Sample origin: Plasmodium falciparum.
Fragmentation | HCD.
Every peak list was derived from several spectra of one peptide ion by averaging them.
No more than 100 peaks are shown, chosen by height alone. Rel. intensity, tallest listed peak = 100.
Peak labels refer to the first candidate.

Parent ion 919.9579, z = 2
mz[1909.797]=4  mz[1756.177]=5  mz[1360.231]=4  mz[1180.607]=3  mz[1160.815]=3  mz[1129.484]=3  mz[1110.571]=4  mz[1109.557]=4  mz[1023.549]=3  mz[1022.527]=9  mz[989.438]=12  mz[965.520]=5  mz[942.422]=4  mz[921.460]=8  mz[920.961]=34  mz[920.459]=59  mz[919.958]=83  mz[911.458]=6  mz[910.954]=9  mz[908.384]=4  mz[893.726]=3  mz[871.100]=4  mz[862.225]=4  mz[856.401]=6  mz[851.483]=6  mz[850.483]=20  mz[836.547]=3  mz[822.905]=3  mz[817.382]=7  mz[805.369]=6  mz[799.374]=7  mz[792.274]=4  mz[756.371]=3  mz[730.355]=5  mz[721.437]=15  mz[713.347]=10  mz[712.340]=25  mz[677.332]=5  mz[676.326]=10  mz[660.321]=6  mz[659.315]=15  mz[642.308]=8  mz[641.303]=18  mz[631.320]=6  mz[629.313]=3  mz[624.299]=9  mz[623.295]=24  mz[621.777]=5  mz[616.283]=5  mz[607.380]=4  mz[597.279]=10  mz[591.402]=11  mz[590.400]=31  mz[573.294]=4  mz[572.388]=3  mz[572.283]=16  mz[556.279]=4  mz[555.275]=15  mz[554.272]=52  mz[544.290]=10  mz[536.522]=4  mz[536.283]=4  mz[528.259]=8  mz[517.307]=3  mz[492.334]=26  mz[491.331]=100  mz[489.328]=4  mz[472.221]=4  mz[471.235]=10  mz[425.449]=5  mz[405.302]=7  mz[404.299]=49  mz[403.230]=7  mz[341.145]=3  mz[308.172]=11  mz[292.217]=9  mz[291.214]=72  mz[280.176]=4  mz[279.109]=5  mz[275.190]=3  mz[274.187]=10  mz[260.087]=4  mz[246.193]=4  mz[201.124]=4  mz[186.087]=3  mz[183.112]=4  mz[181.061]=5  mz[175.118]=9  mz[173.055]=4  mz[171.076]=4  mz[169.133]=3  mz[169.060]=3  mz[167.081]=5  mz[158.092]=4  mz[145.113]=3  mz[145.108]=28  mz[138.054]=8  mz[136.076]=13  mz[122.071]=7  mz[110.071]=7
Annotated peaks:
291.214 → y1 +K(+144.10)
404.299 → y2 +L
491.331 → y3 +S
590.400 → y4 +V
721.437 → y5 +M
850.483 → y6 +E
1022.527 → y8 +GD
1109.557 → y9 +S
1180.607 → y10 +A
308.172 → b1 +(+144.10)-Y
471.235 → b2 +Y
572.283 → b3 +T
659.315 → b4 +S
730.355 → b5 +A
817.382 → b6 +S
989.438 → b8 +GD
274.187 → y1-NH3
572.388 → y4-H2O
676.326 → y12-NH3²⁺
554.272 → b3-H2O
641.303 → b4-H2O
712.340 → b5-H2O
799.374 → b6-H2O
856.401 → b7-H2O
280.176 → a1
544.290 → a3
631.320 → a4
910.954 → p-H2O²⁺
919.958 → p²⁺
173.055 → internal-GD
183.112 → internal-SL-H2O
201.124 → internal-SL
260.087 → internal-SGD
136.076 → Y immonium
145.108 → intact tag
275.190 → y1-NH3+i
292.217 → y1+i
405.302 → y2+i
492.334 → y3+i
555.275 → b3-H2O+i
556.279 → b3-H2O+2i
573.294 → b3+i
591.402 → y4+i
642.308 → b4-H2O+i
660.321 → b4+i
713.347 → b5-H2O+i
851.483 → y6+i
911.458 → p-H2O²⁺+i
920.459 → p²⁺+i
920.961 → p²⁺+2i
921.460 → p²⁺+3i
1110.571 → y9+i
Leading candidate: (+144.10)-YYTSASGDEMVSLK(+144.10) [very strong]
Modifications: an iTRAQ 4-plex tag on the N-terminus and an iTRAQ 4-plex tag on K14
Formula: C75[13C]6H127N17[15N]2O27S
Share of listed intensity explained: 79%
Bond coverage: 12 of 13
Order taken from the database: G7-D8